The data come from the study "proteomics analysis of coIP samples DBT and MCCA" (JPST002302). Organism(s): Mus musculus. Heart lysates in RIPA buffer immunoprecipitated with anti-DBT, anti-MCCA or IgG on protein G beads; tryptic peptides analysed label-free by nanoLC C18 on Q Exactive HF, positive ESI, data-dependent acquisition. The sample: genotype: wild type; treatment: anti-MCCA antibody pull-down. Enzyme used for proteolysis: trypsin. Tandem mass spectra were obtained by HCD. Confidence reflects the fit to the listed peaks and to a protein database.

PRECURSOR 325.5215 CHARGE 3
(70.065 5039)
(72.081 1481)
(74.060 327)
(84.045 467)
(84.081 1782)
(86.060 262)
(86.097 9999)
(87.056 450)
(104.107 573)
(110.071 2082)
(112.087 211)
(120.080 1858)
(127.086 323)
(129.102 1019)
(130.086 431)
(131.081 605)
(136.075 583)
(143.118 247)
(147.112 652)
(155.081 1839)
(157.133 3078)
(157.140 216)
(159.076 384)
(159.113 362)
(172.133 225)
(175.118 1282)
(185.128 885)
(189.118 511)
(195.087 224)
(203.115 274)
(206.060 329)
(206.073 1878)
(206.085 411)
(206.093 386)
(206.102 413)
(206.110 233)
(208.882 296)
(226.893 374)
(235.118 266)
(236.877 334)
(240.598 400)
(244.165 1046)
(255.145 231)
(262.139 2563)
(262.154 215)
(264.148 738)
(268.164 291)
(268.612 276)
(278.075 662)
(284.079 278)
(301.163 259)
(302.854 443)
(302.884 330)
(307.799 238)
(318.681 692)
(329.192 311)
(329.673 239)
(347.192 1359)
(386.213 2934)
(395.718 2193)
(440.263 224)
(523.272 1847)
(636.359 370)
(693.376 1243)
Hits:
* LAPGLHGGPR | 0.99
Modified residues: none; Chemical formula: C43H71N15O11; Precursor mass error: -3.2 ppm; Intensity explained: 64%; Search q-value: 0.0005; Protein: Cadherin-5 (Cdh5, P55284); Species: Mus musculus; Observed mass: 973.543 Da; Stretches of unproven order: L1-A2, G8-P9
Marked peaks: Imm-P at 70.065 | Imm-L/I at 86.097 | Imm-H at 110.071 | Imm-R-NH3 at 112.087 | internal-PG-CO at 127.086 | internal-PG at 155.081 | a2 at 157.133 | y1 at 175.118 | b2 at 185.128 | internal-HG at 195.087 | y2-NH3 at 255.145 | y5(2+) at 262.139 | y8(3+) at 264.148 | internal-PGL at 268.164 | y6(2+) at 318.681 | y3 at 329.192 | y7(2+) at 347.192 | y4 at 386.213 | y8(2+) at 395.718 | y5 at 523.272 | y6 at 636.359 | y7 at 693.376